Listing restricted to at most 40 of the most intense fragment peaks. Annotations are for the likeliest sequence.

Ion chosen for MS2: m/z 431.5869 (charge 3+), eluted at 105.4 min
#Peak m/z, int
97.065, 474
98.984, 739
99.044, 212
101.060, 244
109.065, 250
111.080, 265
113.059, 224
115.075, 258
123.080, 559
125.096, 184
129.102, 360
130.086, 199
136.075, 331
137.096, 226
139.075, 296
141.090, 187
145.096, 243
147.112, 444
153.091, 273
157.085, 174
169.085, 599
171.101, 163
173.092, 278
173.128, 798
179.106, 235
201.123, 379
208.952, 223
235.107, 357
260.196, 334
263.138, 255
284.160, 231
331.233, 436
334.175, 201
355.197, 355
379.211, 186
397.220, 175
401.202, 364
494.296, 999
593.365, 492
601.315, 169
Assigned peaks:
ion	m/z
y1	147.112
y2	260.196
y3	331.233
y4	494.296
y5	593.365
b2	201.123
b6	601.315
y1-H2O	129.102
y1-NH3	130.086
b3-H2O	284.160
b4-H2O	355.197
a2	173.128
internal-VYA	334.175
internal-TALD	401.202
immonium Y	136.075
What it could be: {"TVTALDVVYALK": 0.99}
Mods: none
Molecular formula: C60H101N13O18
Theoretical neutral mass: 1291.7388 Da
Explained intensity: 46%
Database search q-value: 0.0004
Order not fixed by the main ion series: T1-V2, T3-D6

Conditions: The sample: organism: bacterioplankton community (unclassified bacteria); material: seawater, 0.2-3 µm filter fraction (free-living bacteria); setting: coastal North Sea, 1 m depth, spring phytoplankton bloom; time: sampling day 7; time of day: 9 pm (late); fraction: gel slice 19. For digestion, trypsin was used. MS instrument: Q Exactive | fragmentation: HCD.